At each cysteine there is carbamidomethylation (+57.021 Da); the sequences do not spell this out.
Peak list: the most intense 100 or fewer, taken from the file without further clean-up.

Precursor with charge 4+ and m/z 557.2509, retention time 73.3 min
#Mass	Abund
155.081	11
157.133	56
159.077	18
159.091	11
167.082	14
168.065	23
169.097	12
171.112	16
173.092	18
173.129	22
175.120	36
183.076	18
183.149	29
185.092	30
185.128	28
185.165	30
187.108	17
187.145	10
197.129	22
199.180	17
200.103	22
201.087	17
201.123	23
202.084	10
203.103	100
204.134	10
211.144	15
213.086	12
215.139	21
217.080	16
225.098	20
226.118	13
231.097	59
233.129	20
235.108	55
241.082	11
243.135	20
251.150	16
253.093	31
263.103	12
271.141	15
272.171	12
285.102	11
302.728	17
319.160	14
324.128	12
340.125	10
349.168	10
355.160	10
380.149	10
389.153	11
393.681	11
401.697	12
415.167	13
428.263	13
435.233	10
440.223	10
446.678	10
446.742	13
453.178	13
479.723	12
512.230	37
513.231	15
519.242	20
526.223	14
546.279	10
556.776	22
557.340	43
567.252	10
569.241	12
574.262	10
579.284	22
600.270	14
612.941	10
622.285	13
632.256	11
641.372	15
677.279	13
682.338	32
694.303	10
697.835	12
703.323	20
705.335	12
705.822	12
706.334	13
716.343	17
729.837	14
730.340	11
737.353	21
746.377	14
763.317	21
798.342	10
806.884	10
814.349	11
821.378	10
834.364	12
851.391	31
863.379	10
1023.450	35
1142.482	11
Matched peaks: 600.270 is y5, 763.317 is y6 +Y, 1023.450 is y8 +PY, 512.230 is y8²⁺, 705.822 is y11²⁺ +HLH, 863.379 is y14²⁺ +EAD, 231.097 is b2 +TE, 243.135 is y2-H2O, 1142.482 is y9-H2O, 213.086 is b2-H2O, 355.160 is b4-H2O, 798.342 is b8-H2O, 203.103 is a2
Top candidate: TEAAQEADHLHPYYSHDEL
Match confidence: 0.90
Molecular formula: C97H136N26O35; Calculated mass: 2224.9661 Da; Error: +3.7 ppm; Intensity explained: 19%; Bond coverage: 6 of 18; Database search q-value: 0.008; Protein: EF-hand domain-containing protein (calu-2, Q9TYS8); Residues: 268-286

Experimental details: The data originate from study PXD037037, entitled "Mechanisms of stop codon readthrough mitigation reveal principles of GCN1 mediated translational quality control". The study's record names Caenorhabditis elegans and Homo sapiens. The digesting enzyme was trypsin. The measurements used Q Exactive HF as the mass spectrometer and HCD for fragmentation.